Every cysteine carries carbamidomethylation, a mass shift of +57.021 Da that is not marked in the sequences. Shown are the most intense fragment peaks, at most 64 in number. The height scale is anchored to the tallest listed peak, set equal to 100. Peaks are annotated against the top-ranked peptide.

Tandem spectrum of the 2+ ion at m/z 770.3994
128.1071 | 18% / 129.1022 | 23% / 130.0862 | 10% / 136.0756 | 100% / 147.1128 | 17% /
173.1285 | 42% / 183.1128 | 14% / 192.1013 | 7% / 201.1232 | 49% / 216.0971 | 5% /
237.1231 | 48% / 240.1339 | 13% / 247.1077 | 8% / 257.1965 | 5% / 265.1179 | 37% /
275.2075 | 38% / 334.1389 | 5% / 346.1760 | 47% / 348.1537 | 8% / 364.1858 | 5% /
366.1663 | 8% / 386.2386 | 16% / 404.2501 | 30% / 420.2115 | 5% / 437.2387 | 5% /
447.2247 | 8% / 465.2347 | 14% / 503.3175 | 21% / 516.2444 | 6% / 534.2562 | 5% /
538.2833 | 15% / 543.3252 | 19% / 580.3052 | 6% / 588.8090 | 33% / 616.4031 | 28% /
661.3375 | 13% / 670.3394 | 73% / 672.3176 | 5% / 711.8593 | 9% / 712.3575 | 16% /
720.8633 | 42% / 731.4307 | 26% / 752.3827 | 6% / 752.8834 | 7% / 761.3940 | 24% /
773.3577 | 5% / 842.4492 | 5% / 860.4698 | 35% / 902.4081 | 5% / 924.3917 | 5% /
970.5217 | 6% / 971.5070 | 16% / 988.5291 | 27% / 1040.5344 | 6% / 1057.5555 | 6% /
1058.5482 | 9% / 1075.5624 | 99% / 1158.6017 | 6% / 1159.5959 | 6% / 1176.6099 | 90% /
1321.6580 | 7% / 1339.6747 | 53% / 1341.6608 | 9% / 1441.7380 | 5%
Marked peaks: {"y1": 147.1128, "y2": 275.2075, "y3": 404.2501, "y4": 503.3175, "y5": 616.4031, "y6": 731.4307, "y7": 860.4698, "y8": 988.5291, "y9": 1075.5624, "y9++": 538.2833, "y10": 1176.6099, "y10++": 588.8090, "y11": 1339.6747, "y11++": 670.3394, "y12++": 720.8633, "b2": 201.1232, "b3": 364.1858, "b4": 465.2347, "b8": 924.3917, "y1-H2O": 129.1022, "y1-NH3": 130.0862, "y2-H2O": 257.1965, "y3-H2O": 386.2386, "y8-H2O": 970.5217, "y8-NH3": 971.5070, "y9-H2O": 1057.5555, "y10-H2O": 1158.6017, "y11-H2O": 1321.6580, "y11-H2O++": 661.3375, "y12-H2O++": 711.8593, "y12-NH3++": 712.3575, "b2-H2O": 183.1128, "b3-H2O": 346.1760, "b4-H2O": 447.2247, "b5-H2O": 534.2562, "a2": 173.1285, "a4": 437.2387, "precursor-H2O++": 761.3940, "internal SQ": 216.0971, "internal TY-CO": 237.1231, "internal TY-H2O": 247.1077, "internal TY": 265.1179, "internal TYT-H2O": 348.1537, "internal TYT": 366.1663, "imm Y": 136.0756, "y10-H2O M+1": 1159.5959}
Sequence: VTYTSQEDLVEKK, probability 99%
PTMs: none | Formula: C67H110N16O25 | Theoretical neutral mass: 1538.7828 Da | Bond coverage: 12 of 12 | Organism: Homo sapiens | Stretches of unproven order: none

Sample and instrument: The sample analysed here came from Homo sapiens. The peptides result from digestion with trypsin. Fragmentation by HCD.